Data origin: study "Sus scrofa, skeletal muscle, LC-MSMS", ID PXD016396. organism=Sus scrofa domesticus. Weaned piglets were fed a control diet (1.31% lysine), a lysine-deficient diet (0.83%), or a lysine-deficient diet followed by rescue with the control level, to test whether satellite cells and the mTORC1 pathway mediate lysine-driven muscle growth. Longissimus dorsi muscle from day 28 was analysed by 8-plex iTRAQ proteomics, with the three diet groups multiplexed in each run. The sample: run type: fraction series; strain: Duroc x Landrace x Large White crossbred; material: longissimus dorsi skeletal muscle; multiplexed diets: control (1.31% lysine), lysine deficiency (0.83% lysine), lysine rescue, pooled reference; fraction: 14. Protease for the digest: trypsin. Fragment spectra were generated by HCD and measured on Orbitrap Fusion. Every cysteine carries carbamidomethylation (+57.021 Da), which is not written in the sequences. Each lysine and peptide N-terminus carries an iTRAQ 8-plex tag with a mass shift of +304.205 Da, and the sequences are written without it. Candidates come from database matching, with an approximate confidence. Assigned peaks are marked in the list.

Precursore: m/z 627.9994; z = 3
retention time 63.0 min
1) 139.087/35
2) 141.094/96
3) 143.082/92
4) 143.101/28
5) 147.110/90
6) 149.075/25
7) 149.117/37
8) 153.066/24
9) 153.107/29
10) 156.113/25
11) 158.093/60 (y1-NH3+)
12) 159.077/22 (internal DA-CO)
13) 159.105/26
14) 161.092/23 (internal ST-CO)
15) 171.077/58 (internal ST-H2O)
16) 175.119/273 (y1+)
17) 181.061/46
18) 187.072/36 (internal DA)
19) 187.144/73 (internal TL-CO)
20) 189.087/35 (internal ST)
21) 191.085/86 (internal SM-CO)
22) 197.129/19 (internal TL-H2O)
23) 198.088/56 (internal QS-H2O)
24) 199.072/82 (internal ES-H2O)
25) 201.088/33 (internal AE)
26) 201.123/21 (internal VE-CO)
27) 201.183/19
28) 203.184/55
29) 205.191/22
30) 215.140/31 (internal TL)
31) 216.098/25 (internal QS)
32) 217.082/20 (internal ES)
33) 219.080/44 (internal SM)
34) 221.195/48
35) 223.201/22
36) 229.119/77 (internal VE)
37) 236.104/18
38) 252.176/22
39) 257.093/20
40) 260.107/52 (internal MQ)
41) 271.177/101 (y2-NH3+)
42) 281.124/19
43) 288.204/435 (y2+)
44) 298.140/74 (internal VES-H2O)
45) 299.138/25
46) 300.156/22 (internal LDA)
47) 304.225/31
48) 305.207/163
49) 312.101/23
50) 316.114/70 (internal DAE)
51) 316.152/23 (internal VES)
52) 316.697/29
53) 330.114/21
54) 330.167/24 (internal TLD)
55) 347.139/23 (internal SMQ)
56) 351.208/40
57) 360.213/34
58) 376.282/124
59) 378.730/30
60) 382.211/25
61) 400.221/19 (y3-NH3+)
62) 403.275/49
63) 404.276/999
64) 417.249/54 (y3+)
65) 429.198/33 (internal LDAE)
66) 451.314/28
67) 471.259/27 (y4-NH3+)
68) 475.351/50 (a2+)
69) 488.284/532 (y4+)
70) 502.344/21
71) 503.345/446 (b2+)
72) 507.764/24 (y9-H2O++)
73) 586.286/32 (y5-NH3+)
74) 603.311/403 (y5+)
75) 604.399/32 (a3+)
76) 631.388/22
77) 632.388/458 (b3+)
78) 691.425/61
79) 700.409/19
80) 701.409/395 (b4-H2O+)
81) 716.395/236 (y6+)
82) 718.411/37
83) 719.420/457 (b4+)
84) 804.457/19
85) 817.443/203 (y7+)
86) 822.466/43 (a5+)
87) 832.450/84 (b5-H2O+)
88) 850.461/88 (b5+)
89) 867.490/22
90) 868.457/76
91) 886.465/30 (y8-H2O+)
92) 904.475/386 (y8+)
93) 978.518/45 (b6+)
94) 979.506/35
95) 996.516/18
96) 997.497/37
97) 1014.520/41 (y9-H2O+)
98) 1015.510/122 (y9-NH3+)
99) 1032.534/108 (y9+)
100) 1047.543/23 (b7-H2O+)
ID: VVESMQSTLDAEIR (firm)
Calculated mass: 1880.9820 Da
Mass error: -3.0 ppm
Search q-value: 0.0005
Precursor neutral mass: 1880.976 Da